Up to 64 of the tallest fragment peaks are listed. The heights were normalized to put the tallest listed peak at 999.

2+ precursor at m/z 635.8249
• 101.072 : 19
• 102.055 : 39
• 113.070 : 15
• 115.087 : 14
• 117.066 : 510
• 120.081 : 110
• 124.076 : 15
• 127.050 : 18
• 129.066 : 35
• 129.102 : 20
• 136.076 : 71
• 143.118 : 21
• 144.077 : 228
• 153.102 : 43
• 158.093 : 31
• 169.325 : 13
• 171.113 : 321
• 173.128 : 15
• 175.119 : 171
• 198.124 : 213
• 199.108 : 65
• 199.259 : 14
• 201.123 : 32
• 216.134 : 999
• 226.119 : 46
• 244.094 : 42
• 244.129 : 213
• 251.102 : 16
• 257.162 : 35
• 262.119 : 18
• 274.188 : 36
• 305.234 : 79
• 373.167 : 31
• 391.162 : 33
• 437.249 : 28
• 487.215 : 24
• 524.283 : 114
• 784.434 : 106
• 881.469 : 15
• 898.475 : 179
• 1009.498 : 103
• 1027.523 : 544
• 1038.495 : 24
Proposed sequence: (+57.02)-SVENFLSYVR [0.70]
Fragment ions: 175.119 is y1; 274.188 is y2; 437.249 is y3; 524.283 is y4; 784.434 is y6; 898.475 is y7; 1027.523 is y8; 244.129 is b2; 373.167 is b3; 487.215 is b4; 158.093 is y1-17; 257.162 is y2-17; 1009.498 is y8-18; 226.119 is b2-18; 117.066 is a1; 216.134 is a2; 173.128 is internal LS-28; 201.123 is internal LS; 244.094 is internal EN; 251.102 is internal SY; 262.119 is internal NF; 391.162 is internal ENF; 102.055 is imm(E); 120.081 is imm(F); 136.076 is imm(Y)

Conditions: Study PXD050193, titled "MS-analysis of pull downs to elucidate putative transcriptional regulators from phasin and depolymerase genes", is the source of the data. Origin (species): Cupriavidus necator H16. Biotinylated promoter DNA on streptavidin magnetic beads pulled down proteins from French-press lysates. Eluates were separated by SDS-PAGE, then in-gel reduced, alkylated and trypsin-digested, and desalted on C18 StageTips. Analysis used a 50 cm C18 nanoLC column on a Q Exactive HF, DDA top10 HCD. Conditions of this sample: strain: Re2058/pCB113 (derived from H16); material: promoter pull-down eluate from crude protein extract; medium: mineral salts medium with canola oil and urea; treatment: promoter DNA pull-down. Cleavage enzyme: trypsin. The measurements were made on Q Exactive HF. The software merged each recognised isotope cluster into one peak at charge 1.